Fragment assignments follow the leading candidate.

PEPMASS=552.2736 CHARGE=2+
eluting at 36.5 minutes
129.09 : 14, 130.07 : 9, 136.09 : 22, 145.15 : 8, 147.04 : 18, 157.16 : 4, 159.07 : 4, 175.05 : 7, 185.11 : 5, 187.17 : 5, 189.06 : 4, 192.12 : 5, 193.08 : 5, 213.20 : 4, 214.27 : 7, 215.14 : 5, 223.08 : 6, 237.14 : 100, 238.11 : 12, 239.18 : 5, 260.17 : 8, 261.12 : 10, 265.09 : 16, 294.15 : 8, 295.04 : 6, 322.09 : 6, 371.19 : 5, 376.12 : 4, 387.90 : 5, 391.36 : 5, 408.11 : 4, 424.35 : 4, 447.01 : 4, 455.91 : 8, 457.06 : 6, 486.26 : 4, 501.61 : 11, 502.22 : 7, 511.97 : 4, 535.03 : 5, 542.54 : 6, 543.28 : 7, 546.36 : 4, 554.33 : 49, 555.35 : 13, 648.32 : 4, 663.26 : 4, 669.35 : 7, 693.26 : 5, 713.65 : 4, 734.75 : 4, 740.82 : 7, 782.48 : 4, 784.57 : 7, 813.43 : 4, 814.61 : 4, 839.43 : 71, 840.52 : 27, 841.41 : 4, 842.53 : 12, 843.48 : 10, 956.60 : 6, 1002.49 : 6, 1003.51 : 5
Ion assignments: y1+ (147.04), y4+ (554.33), y5+ (669.35), y6+ (782.48), y7+ (839.43), y8+ (1002.49), y8++ (501.61), b2+ (265.09), b3+ (322.09), y1-H2O+ (129.09), a2+ (237.14), precursor-H2O++ (543.28), imm(Y) (136.09), y4+ iso1 (555.35), y7+ iso1 (840.52), y8+ iso1 (1003.51)
Rank 1: TYGLDPYFK [99%]
PTMs: none; Mass error: -0.8 ppm; Protein match: Xylose isomerase (xylA, B8I1T2); Position in protein: 256-264

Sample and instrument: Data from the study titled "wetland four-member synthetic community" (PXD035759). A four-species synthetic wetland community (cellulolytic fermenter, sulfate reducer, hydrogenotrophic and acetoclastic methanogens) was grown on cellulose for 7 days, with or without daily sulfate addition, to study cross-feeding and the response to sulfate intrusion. Sample details: organism: Ruminiclostridium cellulolyticum + Desulfovibrio vulgaris + Methanospirillum hungatei + Methanosaeta concilii; strain: H10 + Hildenborough + JF-1 + GP6; material: cells (quad-culture cell pellet); medium: modified VM medium with 10 g/L cellulose. Enzyme: trypsin. Fragmentation: HCD; instrument: LTQ Orbitrap Elite. Low-resolution MS/MS; allow 0.5 m/z on fragment masses.